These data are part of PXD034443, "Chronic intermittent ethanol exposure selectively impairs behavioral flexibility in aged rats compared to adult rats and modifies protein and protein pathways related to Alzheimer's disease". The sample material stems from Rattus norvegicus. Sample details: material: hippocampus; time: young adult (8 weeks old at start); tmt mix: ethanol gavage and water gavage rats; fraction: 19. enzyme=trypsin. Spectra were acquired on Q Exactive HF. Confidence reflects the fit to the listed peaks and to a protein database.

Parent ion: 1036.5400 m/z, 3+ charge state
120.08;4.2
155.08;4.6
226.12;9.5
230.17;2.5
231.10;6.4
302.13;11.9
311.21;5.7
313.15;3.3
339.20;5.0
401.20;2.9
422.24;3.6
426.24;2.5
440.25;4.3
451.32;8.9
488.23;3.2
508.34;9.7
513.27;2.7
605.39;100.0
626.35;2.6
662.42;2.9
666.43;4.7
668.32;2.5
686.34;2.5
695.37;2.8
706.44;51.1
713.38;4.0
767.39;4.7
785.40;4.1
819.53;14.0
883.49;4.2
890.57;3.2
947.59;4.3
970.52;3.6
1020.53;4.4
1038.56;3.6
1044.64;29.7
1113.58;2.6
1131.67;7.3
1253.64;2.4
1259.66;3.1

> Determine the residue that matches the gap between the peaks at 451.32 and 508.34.
The observed gap, 57.02, agrees with the residue mass of glycine (G), 57.02.

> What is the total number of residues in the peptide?
Its length is 28 residues.

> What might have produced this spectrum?
TEAVSPTVSQLSAVFENSESPGAITPGK[TMTpro]
Match probability: 99%

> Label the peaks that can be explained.
ion	m/z
y3	605.39
y4	706.44
y8	1044.64
y5	819.53
b3	302.13
y2	508.34
internal PGA	226.12
y1	451.32
y9	1131.67
b2	231.10
internal PGAI	339.20
b8-18	767.39
internal PG	155.08
internal PGAIT	440.25
y7	947.59
immonium F	120.08
b8	785.40
internal SPGA	313.15
b5	488.23
y6	890.57
b4	401.20
internal PTVSQ	513.27
b11	1113.58
internal PTVSQL	626.35
b7	686.34
b7-18	668.32
b13-18	1253.64

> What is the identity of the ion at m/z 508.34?
The m/z 508.34 peak is y2, meaning the last 2 residues (GK), charge 1+.

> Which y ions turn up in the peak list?
y1, y2, y3, y4, y5, y6, y7, y8 and y9.